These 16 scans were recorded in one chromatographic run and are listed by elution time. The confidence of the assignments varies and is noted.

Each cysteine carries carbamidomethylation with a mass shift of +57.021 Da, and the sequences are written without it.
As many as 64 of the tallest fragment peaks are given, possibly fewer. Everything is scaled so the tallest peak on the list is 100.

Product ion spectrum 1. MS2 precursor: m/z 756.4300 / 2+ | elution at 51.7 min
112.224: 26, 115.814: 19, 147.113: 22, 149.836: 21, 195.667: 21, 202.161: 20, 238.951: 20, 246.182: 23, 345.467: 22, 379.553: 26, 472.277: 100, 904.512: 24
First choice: VLSDQKPSAIPEVK via the M+1 peak
How sure: 0.60
Not ruled out: something else - 0.40
Measured neutral mass: 1510.845 Da (M+1 peak)
Explained peaks:
147.113	y1
246.182	y2
472.277	y4

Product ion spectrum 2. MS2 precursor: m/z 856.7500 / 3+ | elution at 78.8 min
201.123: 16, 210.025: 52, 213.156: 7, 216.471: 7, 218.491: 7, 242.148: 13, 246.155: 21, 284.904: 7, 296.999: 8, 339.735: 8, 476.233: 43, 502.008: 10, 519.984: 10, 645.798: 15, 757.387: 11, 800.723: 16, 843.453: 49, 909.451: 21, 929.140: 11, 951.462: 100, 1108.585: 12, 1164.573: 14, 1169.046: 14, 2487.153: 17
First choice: TPVKVSSDETMDIGGVPLDHQDAR via the M+1 peak
How sure: 0.60
Not ruled out: something else - 0.40
Measured neutral mass: 2567.228 Da (M+1 peak)
Explained peaks:
246.155	y2
476.233	y8^2
645.798	b12^2
951.462	y8
1164.573	y11

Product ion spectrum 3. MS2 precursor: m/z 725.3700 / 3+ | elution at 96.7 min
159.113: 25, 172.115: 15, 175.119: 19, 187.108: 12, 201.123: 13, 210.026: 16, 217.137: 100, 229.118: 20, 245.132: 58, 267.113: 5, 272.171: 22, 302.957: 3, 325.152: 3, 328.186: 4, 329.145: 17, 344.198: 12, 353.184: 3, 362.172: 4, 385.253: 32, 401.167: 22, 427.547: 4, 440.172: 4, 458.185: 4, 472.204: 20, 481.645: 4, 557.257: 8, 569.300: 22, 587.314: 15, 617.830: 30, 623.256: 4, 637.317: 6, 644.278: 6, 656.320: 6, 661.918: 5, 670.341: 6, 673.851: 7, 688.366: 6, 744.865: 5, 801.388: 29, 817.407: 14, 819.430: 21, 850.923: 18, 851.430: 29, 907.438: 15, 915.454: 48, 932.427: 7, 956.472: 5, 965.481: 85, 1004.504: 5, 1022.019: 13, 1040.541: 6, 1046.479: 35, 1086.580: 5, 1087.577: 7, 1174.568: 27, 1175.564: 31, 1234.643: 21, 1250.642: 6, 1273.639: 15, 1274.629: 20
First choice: MLVEVNDVVKNDETSDIPR via the M+1 peak
How sure: 0.98
Calculated mass: 2172.0732 Da; Bond coverage: 14 of 18; Measured neutral mass: 2173.088 Da (M+1 peak)
Explained peaks:
175.119	y1
201.123	internal VE-CO
217.137	a2
229.118	internal VE
245.132	b2
272.171	y2
328.186	internal VEV
329.145	internal VND
344.198	b3
385.253	y3
458.185	internal EVND
569.300	y5-H2O
587.314	y5
637.317	y11^2
670.341	y6-H2O
688.366	y6
801.388	b7
817.407	y7
850.923	y15^2
851.430	y15^2 M+1
915.454	y16^2
932.427	y8
956.472	y17-NH3^2
1046.479	y9
1174.568	y10
1175.564	y10 M+1
1273.639	y11

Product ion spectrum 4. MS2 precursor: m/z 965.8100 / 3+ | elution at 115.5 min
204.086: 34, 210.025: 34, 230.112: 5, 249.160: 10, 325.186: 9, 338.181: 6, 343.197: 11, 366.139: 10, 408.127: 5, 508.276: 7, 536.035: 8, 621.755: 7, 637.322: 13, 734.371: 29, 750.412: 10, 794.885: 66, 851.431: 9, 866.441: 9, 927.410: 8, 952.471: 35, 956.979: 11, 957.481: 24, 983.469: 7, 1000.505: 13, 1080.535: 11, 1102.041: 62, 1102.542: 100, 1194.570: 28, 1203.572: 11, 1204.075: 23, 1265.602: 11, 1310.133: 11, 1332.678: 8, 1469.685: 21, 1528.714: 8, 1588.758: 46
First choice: IYSGALLIDHASDSSVANQSDIEVAYR via the M+1 peak
How sure: 0.90
Calculated mass: 2893.4094 Da; Bond coverage: 7 of 26; Measured neutral mass: 2894.408 Da (M+1 peak)
Explained peaks:
249.160	a2
338.181	y2
637.322	y5
750.412	y6
952.471	y8
1080.535	y9
1194.570	y10
1265.602	y11

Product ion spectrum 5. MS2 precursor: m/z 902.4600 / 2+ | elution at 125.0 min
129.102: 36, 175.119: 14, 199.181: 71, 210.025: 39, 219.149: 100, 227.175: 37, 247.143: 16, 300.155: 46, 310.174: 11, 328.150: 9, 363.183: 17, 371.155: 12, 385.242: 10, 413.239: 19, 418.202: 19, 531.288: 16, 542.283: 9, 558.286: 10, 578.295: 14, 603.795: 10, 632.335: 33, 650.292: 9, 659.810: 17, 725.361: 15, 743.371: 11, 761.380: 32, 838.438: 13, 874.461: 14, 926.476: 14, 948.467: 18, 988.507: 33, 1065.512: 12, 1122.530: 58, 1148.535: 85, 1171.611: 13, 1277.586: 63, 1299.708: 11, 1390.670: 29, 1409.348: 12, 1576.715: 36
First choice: LIGELECNLETLQDR via the M+1 peak
How sure: 0.99
Calculated mass: 1801.8880 Da; Bond coverage: 11 of 14; Measured neutral mass: 1802.905 Da (M+1 peak)
Explained peaks:
175.119	y1
199.181	a2
227.175	b2
300.155	internal IGE
385.242	a4
413.239	b4
418.202	y3
531.288	y4
632.335	y5
743.371	y6-H2O
761.380	y6
874.461	y7
988.507	y8
1148.535	y9
1277.586	y10
1390.670	y11
1576.715	y13

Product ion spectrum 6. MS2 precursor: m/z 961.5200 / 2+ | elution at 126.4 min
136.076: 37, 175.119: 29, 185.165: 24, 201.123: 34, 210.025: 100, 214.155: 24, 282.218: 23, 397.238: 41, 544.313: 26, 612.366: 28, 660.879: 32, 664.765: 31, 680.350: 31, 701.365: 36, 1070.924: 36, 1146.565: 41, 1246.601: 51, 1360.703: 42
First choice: SLLTFLTNDSKFELHR via the M+1 peak
How sure: 0.90
Calculated mass: 1920.0105 Da; Bond coverage: 5 of 15; Measured neutral mass: 1921.025 Da (M+1 peak)
Explained peaks:
175.119	y1
201.123	b2
397.238	b4-H2O
544.313	b5-H2O
680.350	y11^2
701.365	y5
1246.601	y10

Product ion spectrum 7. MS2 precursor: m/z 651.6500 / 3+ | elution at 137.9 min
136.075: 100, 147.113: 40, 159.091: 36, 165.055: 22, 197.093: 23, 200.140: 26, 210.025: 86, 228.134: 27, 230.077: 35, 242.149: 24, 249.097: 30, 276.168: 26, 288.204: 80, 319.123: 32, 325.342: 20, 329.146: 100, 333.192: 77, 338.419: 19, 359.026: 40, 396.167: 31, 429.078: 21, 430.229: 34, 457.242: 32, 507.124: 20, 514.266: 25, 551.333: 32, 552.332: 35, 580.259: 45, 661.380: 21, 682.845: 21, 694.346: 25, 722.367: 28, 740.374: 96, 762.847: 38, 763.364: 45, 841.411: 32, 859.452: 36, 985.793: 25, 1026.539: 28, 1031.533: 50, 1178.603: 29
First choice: VNDVCWFYKPWFYK via the M+1 peak
How sure: 0.99
Calculated mass: 1950.9127 Da; Bond coverage: 7 of 13; Measured neutral mass: 1951.928 Da (M+1 peak)
Explained peaks:
136.075	imm Y
147.113	y1
159.091	imm W
197.093	b2-NH3
329.146	b3
457.242	y3
682.845	y9^2
740.374	y5
1031.533	y7
1178.603	y8

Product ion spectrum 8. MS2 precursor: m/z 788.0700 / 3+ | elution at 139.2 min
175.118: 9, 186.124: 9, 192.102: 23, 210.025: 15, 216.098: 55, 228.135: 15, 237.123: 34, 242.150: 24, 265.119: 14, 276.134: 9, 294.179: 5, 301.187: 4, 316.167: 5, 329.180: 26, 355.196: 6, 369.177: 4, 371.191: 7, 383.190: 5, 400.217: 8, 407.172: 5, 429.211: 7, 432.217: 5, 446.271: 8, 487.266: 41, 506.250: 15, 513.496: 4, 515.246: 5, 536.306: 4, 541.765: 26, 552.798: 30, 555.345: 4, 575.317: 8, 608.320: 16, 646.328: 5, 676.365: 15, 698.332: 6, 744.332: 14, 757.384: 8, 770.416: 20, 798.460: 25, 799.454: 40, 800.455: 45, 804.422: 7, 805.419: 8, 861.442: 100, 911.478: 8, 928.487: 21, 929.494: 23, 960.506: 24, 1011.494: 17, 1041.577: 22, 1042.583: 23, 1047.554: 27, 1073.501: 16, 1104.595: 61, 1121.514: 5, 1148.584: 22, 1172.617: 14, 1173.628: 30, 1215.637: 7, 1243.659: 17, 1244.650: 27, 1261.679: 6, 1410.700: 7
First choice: LQEMNQIATALTSVGQTETAVR via the M+1 peak
How sure: 0.99
Calculated mass: 2360.2006 Da; Bond coverage: 13 of 21; Measured neutral mass: 2361.188 Da (M+1 peak)
Explained peaks:
175.118	y1
242.150	b2
371.191	b3
446.271	y4
575.317	y5
676.365	y6
744.332	b6
804.422	y7
805.419	y7 M+1
861.442	y8
960.506	y9
1011.494	b9-H2O
1047.554	y10
1148.584	y11
1243.659	y12-H2O
1244.650	y12-NH3
1261.679	y12

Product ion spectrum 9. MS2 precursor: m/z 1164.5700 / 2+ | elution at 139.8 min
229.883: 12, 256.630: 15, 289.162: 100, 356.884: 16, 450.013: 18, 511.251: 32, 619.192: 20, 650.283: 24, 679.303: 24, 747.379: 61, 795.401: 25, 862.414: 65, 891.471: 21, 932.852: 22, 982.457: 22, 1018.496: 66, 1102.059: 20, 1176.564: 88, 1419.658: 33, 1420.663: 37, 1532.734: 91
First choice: APAGGIDNVLNESAGVDVMLDNR via the M+1 peak
How sure: 0.90
Calculated mass: 2326.1223 Da; Bond coverage: 7 of 22; Measured neutral mass: 2327.125 Da (M+1 peak)
Explained peaks:
289.162	y2
511.251	internal PAGGID
679.303	b8-NH3
747.379	y6
795.401	b9
862.414	y7
1018.496	y9
1176.564	y11
1419.658	y13
1420.663	y13 M+1
1532.734	y14

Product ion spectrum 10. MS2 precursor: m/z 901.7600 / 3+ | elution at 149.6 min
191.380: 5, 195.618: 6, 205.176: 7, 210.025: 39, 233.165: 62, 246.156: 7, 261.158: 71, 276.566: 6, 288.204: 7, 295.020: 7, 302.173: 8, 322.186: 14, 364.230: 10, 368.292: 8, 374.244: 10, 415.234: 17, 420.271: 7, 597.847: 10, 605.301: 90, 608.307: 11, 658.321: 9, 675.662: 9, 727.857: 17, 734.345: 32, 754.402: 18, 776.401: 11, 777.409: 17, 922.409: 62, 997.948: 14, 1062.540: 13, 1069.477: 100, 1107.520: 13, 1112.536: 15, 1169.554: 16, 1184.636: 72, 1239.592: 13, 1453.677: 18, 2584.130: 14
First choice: IFIFSTPNHEYN(deam)AVFGMEPGEFR
How sure: 0.50
Not ruled out: IFIFSTPN(deam)HEYNAVFGMEPGEFR - 0.35; IFIFSTPNHEYNAVFGMEPGEFR via the M+1 peak - 0.05
The extra dalton could be deamidation or an isotope peak.
Measured neutral mass: 2702.258 Da
Explained peaks for the first candidate:
233.165	a2
261.158	b2
322.186	y2
374.244	b3
605.301	y5
734.345	y6
922.409	y8
997.948	y17^2
1069.477	y9
1169.554	b10-NH3
1239.592	y11

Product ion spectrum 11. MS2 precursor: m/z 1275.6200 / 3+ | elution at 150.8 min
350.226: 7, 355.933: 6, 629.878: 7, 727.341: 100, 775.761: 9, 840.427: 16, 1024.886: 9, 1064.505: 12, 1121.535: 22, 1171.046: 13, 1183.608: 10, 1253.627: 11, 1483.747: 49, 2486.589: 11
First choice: TVSPYCHINAHTLAETFNANVWNTEIIPEYYR via the M+1 peak
How sure: 0.60
Not ruled out: something else - 0.40
Measured neutral mass: 3823.838 Da (M+1 peak)
Explained peaks:
727.341	y5
840.427	y6
1064.505	b19^2
1121.535	b20^2
1171.046	b21^2
1183.608	y9
1483.747	y11

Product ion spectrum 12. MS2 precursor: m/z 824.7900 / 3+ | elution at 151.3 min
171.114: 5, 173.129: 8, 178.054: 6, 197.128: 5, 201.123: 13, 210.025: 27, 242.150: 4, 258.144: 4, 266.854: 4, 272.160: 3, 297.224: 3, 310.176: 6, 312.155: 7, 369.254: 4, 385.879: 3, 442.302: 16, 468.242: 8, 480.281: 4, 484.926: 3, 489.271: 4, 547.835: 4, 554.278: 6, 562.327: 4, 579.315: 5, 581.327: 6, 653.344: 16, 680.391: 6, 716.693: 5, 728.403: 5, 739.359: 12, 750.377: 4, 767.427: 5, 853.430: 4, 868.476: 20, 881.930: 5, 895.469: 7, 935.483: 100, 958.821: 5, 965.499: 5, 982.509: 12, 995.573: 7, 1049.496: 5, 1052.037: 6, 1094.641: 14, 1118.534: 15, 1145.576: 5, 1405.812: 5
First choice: TKLVPVDLEVIESIPVSYDVQK via the M+1 peak
How sure: 0.90
Calculated mass: 2470.3571 Da; Bond coverage: 6 of 21; Measured neutral mass: 2471.348 Da (M+1 peak)
Explained peaks:
173.129	internal SI-CO
197.128	internal VP
201.123	internal SI
258.144	y2-NH3
312.155	internal PVD
442.302	b4
468.242	y8^2
489.271	y4
554.278	internal PVDLE
653.344	internal PVDLEV
739.359	y6
935.483	y8
995.573	b9
1094.641	b10

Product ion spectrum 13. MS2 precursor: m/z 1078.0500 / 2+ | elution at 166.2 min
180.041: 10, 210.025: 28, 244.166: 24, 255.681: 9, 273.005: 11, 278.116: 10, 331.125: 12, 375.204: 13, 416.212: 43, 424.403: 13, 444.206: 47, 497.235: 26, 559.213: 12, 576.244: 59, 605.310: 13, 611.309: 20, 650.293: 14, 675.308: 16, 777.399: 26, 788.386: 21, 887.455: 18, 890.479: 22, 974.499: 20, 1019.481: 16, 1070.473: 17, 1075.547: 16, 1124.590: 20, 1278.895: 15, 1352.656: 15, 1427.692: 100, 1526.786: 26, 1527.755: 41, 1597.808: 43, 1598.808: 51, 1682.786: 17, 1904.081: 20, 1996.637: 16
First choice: ISENLAVFDFQLTAEEISK via the M+1 peak
How sure: 0.90
Calculated mass: 2153.0892 Da; Bond coverage: 7 of 18; Measured neutral mass: 2154.085 Da (M+1 peak)
Explained peaks:
331.125	internal SEN
416.212	a4
444.206	b4
605.310	y5
611.309	b6-NH3
777.399	y7
890.479	y8
1427.692	y12
1526.786	y13
1597.808	y14
1598.808	y14 M+1

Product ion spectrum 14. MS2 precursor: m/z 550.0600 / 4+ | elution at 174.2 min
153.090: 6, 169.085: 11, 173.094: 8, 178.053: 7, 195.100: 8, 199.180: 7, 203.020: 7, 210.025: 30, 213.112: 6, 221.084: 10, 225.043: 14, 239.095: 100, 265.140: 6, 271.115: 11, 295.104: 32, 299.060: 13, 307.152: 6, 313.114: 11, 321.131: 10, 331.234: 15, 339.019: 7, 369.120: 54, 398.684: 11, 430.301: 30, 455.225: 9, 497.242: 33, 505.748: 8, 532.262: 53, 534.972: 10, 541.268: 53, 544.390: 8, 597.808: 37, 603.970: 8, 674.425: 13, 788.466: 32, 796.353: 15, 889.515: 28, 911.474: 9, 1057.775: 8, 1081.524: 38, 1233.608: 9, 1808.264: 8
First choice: KHADASGELTALLTNMLVAIK via the M+1 peak
How sure: 0.99
Calculated mass: 2195.1984 Da; Bond coverage: 10 of 20; Measured neutral mass: 2196.211 Da (M+1 peak)
Explained peaks:
331.234	y3
398.684	b8^2
430.301	y4
455.225	b9^2
505.748	b10^2
532.262	b11-H2O^2
541.268	b11^2
597.808	b12^2
674.425	y6
788.466	y7
796.353	b8
889.515	y8
1081.524	b11

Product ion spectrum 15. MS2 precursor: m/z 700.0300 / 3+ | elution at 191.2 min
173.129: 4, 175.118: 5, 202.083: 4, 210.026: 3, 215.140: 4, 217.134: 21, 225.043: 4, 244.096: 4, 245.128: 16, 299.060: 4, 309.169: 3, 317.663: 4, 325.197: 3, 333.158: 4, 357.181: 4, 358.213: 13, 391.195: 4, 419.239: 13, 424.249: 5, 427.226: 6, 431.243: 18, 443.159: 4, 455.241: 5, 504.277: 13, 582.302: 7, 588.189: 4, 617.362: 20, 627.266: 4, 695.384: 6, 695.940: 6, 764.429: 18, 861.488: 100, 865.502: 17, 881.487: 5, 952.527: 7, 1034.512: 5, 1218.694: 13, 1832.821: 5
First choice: NSSIDQFSPFLPFLLSER via the M+1 peak
How sure: 0.90
Calculated mass: 2096.0579 Da; Bond coverage: 8 of 17; Measured neutral mass: 2097.068 Da (M+1 peak)
Explained peaks:
175.118	y1
202.083	b2
217.134	internal PF-CO
245.128	internal PF
358.213	internal PFL
391.195	y3
431.243	y7^2
504.277	y4
617.362	y5
627.266	b6-H2O
764.429	y6
861.488	y7
1218.694	y10

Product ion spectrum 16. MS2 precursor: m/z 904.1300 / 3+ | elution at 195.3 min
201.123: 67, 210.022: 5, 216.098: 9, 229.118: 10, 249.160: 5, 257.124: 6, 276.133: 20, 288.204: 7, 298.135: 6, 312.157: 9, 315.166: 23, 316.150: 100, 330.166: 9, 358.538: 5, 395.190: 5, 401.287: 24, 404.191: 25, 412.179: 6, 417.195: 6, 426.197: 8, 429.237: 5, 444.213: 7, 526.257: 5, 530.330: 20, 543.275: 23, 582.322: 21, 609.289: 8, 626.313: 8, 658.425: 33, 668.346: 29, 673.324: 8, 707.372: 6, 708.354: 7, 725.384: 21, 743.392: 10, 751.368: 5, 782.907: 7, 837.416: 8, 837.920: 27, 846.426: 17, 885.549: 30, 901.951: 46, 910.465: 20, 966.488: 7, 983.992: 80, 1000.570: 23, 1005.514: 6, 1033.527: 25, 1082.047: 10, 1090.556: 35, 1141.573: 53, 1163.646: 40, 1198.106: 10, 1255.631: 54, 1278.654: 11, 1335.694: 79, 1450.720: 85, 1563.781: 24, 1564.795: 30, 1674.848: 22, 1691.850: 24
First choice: TVDLTNVFQQIDGDYDNLKELLR via the M+1 peak
How sure: 0.98
Calculated mass: 2708.3657 Da; Bond coverage: 19 of 22; Measured neutral mass: 2709.368 Da (M+1 peak)
Explained peaks:
201.123	b2
216.098	internal TN
229.118	internal DL
257.124	internal QQ
276.133	internal FQ
288.204	y2
298.135	b3-H2O
312.157	internal DLT-H2O
315.166	internal TNV
316.150	b3
330.166	internal DLT
401.287	y3
404.191	internal FQQ
429.237	b4
530.330	y4
582.322	y9^2
626.313	b6-H2O
658.425	y5
668.346	y11^2
725.384	b7-H2O
743.392	b7
837.416	y14-H2O^2
837.920	y14-NH3^2
846.426	y14^2
885.549	y7
901.951	y15-NH3^2
910.465	y15^2
983.992	y16^2
1000.570	y8
1033.527	y17^2
1082.047	y18-NH3^2
1090.556	y18^2
1163.646	y9
1278.654	y10
1335.694	y11
1450.720	y12
1563.781	y13
1564.795	y13 M+1
1674.848	y14-NH3
1691.850	y14

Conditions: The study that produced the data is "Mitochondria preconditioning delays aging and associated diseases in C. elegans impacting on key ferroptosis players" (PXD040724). The sample analysed here came from Caenorhabditis elegans. The study asks whether mild iron depletion, through frataxin silencing or the iron chelator bipyridine, protects C. elegans against hypoxia-, age- and proteotoxicity-induced neuromuscular decline, possibly by counteracting ferroptosis. Proteomics of worm lysates was used to examine the mechanism. Proteolysis: trypsin. Instrument for these spectra: Q Exactive.